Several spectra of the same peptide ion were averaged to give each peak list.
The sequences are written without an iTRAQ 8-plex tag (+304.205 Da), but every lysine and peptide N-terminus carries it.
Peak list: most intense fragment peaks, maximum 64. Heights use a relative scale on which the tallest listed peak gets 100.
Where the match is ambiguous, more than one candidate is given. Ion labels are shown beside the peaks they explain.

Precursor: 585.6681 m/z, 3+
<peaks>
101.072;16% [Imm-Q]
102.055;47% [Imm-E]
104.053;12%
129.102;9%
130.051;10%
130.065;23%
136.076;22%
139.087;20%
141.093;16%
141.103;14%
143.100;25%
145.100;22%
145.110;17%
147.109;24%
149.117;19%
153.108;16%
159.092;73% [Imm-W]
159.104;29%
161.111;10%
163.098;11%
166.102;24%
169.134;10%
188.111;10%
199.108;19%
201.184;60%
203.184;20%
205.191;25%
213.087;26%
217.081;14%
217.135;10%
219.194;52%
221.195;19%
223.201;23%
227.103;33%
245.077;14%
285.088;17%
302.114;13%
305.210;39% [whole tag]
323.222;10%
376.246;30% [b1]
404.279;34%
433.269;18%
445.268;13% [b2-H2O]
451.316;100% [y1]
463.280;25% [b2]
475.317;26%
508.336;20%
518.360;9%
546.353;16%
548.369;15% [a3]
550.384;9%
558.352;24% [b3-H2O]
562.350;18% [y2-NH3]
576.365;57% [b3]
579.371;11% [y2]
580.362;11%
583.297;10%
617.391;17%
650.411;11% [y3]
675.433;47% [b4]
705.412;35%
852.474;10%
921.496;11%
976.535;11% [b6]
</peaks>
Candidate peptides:
* ASLVWDEAQK | confident, 99%
Mods: only the fixed ones | Formula: C65[13C]14H127N19[15N]2O23 | Theoretical neutral mass: 1753.9824 Da

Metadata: Species sampled: Escherichia coli. Acquired with HCD fragmentation.